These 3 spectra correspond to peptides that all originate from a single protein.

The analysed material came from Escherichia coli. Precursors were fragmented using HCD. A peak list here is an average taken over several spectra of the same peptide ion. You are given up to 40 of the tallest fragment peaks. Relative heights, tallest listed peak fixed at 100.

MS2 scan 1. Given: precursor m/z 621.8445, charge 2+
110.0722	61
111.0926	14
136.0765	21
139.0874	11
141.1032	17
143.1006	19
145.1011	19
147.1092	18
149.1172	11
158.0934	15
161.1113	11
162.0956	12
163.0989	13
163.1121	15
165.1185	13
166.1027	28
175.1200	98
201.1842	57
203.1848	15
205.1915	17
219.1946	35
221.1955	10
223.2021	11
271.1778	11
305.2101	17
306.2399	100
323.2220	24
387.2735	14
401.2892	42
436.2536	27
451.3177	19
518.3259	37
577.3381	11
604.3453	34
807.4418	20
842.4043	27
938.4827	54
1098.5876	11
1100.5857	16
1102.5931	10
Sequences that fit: {"[iTRAQ8plex]-MYQDLIR": "almost certain"}
Marked peaks: 175.1200 y1+ +R; 401.2892 y3+ +LI; 807.4418 y6+ +YQD; 436.2536 b1+ +[iTRAQ8plex]-M; 842.4043 b4+ +YQD; 158.0934 y1-NH3+; 271.1778 y2-NH3+; 136.0765 immonium Y; 305.2101 cleaved tag

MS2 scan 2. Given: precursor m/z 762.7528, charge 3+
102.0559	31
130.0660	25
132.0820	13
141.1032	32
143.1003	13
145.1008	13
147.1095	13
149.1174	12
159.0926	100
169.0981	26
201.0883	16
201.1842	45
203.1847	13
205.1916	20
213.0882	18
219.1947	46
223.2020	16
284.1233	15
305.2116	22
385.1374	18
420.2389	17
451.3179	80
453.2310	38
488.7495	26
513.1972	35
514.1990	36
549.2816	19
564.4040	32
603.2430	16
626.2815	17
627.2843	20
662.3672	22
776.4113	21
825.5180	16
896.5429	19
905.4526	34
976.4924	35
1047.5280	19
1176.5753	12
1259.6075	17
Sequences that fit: {"[iTRAQ8plex]-N[Deamidated]ELNEAAETLANFLK[iTRAQ8plex]": "almost certain"}
Marked peaks: 451.3179 y1+ +K[iTRAQ8plex]; 564.4040 y2+ +L; 825.5180 y4+ +NF; 896.5429 y5+ +A; 420.2389 b1+ +[iTRAQ8plex]-N[Deamidated]; 549.2816 b2+ +E; 662.3672 b3+ +L; 776.4113 b4+ +N; 905.4526 b5+ +E; 976.4924 b6+ +A; 1047.5280 b7+ +A; 1176.5753 b8+ +E; 1259.6075 b9-H2O+; 102.0559 immonium E; 305.2116 cleaved tag

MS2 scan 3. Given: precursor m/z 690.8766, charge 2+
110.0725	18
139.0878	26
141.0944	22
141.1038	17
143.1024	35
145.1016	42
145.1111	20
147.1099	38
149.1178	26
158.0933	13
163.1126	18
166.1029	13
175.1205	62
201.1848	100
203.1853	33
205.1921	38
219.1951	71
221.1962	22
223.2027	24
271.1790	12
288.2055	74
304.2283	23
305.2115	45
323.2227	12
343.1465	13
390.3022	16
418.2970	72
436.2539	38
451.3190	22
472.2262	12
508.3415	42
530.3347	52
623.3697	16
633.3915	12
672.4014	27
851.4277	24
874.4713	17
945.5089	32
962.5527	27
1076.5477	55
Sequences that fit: {"[iTRAQ8plex]-MAGTADIEIR": "almost certain"}
Marked peaks: 175.1205 y1+ +R; 288.2055 y2+ +I; 530.3347 y4+ +IE; 874.4713 y8+; 945.5089 y9+ +A; 436.2539 b1+ +[iTRAQ8plex]-M; 851.4277 b6+; 158.0933 y1-NH3+; 271.1790 y2-NH3+; 305.2115 cleaved tag

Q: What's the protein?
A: Phosphoheptose isomerase (gmhA, P63224).

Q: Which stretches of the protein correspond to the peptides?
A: MYQDLIR (1-7), NELNEAAETLANFLK (8-22), MAGTADIEIR (152-161).

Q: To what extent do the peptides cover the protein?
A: The protein has 192 residues and they cover 32 of them (17%).